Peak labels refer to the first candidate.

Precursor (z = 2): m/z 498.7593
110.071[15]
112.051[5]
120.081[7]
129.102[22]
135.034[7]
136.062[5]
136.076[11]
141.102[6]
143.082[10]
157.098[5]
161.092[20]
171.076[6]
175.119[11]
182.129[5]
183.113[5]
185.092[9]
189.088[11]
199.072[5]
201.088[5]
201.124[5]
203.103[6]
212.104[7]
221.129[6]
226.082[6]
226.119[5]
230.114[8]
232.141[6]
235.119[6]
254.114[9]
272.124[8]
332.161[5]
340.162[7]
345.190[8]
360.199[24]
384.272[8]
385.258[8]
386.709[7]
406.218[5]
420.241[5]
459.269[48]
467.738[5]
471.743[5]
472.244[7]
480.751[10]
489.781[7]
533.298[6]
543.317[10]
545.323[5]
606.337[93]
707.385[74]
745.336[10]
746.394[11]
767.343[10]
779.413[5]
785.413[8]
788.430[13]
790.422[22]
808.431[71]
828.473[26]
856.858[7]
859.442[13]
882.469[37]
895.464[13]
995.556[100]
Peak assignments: imm. F = 120.081, a2 = 161.092, b2-H2O = 171.076, y1 = 175.119, TT-H2O internal = 185.092, b2 = 189.088, TT internal = 203.103, y2 = 232.141, b3-H2O = 272.124, y6-H2O(2+) = 345.190, y3 = 360.199, y4 = 459.269, y5 = 606.337, y6 = 707.385, y7-H2O = 790.422, y7 = 808.431, y8 = 895.464
Peptide matches:
1) TSTTFVQGR (99%)
Formula: C42H69N13O15
Share of listed intensity explained: 47%
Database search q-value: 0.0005
Protein match: DnaJ homolog subfamily B member 2 (DNAJB2, P25686)
Precursor neutral mass: 995.504 Da
Order not fixed by the main ion series: none

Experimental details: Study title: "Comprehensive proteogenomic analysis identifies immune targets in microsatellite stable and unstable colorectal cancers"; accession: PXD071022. The sample derives from Homo sapiens. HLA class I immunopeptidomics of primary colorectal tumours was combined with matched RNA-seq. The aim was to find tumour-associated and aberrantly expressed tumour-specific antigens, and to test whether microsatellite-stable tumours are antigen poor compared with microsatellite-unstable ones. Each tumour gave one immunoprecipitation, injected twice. Sample details: material: primary tumor tissue (colon); clinical group: colorectal adenocarcinoma; extract: HLA class I peptides (W6/32 immunoprecipitation). No protease digestion was performed before the peptides were measured. Data were collected on Orbitrap Ascend.